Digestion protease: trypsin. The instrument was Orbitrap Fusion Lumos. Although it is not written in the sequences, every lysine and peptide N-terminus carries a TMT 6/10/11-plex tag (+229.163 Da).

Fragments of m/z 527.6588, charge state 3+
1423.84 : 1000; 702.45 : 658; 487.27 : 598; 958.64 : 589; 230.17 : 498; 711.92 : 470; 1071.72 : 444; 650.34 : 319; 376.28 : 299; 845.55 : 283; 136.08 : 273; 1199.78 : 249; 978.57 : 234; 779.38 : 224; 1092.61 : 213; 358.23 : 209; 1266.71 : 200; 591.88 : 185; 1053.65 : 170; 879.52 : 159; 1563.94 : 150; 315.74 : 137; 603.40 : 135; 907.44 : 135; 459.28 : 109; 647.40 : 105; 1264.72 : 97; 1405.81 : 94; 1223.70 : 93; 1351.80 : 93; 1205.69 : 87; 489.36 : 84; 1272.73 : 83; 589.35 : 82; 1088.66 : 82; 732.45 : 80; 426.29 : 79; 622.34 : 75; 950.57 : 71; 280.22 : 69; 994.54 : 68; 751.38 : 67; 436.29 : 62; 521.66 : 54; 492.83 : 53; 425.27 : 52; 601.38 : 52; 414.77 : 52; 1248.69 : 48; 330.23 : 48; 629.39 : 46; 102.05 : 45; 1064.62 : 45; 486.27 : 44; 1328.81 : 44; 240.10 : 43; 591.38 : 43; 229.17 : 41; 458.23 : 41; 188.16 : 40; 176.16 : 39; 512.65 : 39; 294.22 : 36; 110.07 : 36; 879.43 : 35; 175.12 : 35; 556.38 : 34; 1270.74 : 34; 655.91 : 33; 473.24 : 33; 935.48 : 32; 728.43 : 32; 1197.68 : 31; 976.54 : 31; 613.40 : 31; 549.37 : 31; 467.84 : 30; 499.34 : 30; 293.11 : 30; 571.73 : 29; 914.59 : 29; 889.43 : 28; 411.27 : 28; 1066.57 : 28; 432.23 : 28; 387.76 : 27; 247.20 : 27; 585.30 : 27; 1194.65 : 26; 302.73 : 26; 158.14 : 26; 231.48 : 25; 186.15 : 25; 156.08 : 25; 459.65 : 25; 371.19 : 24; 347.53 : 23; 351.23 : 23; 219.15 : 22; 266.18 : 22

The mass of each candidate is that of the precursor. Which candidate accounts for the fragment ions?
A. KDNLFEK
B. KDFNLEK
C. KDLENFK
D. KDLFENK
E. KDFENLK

E, KDFENLK.

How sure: 0.99
Fragment ions: imm(E) 102.05, intact tag 230.17, b1^2 294.22, y1 376.28, b3^2 425.27, y2 489.36, precursor-18^3 521.66, y3 603.40, b2 702.45, y4 732.45, y5 879.52, a4 950.57, y6-18 976.54, b4 978.57, y6 994.54, a5 1064.62, b5 1092.61, b6 1205.69